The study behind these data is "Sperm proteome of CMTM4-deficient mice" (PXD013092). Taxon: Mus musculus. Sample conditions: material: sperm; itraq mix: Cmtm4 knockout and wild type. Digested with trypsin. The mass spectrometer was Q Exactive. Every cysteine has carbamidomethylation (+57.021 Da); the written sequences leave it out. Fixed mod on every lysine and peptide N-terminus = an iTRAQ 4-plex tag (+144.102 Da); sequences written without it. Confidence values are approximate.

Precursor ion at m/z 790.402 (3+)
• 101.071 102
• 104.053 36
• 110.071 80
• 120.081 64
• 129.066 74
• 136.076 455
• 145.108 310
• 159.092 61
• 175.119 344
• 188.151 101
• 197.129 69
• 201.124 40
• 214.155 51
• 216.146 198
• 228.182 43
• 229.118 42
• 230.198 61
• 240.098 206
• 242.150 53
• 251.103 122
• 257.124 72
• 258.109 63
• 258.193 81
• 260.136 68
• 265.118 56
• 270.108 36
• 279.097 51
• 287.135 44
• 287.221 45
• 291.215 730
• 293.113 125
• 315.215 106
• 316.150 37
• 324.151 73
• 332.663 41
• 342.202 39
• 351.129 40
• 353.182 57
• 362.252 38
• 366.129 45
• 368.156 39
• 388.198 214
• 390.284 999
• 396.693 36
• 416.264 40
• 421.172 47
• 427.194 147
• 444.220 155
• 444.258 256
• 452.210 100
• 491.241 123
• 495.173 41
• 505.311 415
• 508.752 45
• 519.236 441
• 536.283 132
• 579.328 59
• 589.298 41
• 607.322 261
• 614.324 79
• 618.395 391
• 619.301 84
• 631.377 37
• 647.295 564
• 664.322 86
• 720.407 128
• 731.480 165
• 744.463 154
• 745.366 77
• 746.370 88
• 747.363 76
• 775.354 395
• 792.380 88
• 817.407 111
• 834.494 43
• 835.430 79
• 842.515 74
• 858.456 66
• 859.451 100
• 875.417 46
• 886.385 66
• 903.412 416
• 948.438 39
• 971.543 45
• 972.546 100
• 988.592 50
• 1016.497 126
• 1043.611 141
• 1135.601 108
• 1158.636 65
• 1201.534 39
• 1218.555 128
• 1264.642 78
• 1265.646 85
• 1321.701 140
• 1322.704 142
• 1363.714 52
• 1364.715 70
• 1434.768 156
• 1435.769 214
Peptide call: DQMQQQLSDYEQLLDVK, almost certain
Mods: only the fixed ones
Formula: C96[13C]6H165N25[15N]2O35S
Calculated monoisotopic mass: 2368.1824 Da
Bond coverage: 13 of 16
From protein: Lamin-B1 (Lmnb1, P14733)
Residues: 352-368
Stretches of unproven order: S8-D9, Y10-Q12
Peak annotations: y2 (390.28); y1 (291.22); b4 (647.30); immonium Y (136.08); b3 (519.24); b6 (903.41); y3 (505.31); b5 (775.35); y4 (618.40); tag ion (145.11); b2 (388.20); int EQ-H2O (240.10); y5 (731.48); b9 (1218.56); b7 (1016.50); int YE (293.11); a3 (491.24); int DY-CO (251.10); immonium Q (101.07); a4 (619.30); a5 (747.36); y6-NH3 (842.52); int QQ (257.12); b1 (260.14); b6-NH3 (886.39); int EQ (258.11); int YE-CO (265.12); int QL (242.15); int QL-CO (214.16); int DY (279.10); int YEQ (421.17); a6 (875.42); int SDY (366.13); int LD (229.12); int SDYE (495.17); int LS (201.12); int LLD (342.20); b9-NH3 (1201.53); int LSD (316.15); immonium M (104.05)